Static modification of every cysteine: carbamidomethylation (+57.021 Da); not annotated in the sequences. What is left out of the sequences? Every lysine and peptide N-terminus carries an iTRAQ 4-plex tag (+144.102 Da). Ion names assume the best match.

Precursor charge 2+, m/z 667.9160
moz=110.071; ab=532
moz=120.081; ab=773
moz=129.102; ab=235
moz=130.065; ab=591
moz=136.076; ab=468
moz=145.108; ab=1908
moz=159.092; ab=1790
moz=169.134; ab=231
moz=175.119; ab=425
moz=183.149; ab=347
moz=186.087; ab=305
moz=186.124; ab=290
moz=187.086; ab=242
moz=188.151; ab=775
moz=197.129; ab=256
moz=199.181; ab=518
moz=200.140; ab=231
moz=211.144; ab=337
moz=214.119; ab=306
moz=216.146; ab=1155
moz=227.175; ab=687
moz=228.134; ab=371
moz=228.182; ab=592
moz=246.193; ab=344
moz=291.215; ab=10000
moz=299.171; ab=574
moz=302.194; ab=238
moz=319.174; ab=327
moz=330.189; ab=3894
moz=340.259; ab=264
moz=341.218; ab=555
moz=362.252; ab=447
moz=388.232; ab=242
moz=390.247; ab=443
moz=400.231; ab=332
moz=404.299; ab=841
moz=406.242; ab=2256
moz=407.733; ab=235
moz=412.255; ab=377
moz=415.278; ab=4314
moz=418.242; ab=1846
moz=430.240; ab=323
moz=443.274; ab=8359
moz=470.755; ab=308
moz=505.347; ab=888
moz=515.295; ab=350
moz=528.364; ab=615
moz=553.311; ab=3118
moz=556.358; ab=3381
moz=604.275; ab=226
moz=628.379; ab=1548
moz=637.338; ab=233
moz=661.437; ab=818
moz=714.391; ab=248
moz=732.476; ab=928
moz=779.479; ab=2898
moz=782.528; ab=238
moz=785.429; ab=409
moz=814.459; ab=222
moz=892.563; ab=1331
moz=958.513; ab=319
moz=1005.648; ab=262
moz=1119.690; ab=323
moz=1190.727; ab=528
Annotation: y1 (291.215); y2 (406.242); y3 (553.311); y5 (779.479); y5(2+) (390.247); y6 (892.563); y7 (1005.648); y8 (1119.690); b1 (216.146); b2 (330.189); b3 (443.274); b4 (556.358); b6 (782.528); y2-H2O (388.232); a1 (188.151); a2 (302.194); a3 (415.278); a4 (528.364); int(LI-CO) (199.181); int(NL-CO) (200.140); int(LI) (227.175); int(NL) (228.134); int(LII) (340.259); int(NLI) (341.218); imm. F (120.081); cleaved tag (145.108)
Suggested sequence: ANLIILFDK - confident
Calculated mass: 1333.8213 Da
Share of listed intensity explained: 71%
Cleavages seen: 7 of 8
Protein match: Dynein axonemal heavy chain 17 (Dnah17, Q69Z23)
Protein's organism: Mus musculus
Order not shown by the fragments: none

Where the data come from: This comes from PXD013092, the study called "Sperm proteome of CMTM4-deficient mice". Species sampled: Mus musculus. Digestion of the proteins employed trypsin. Tandem mass spectra were obtained on Q Exactive.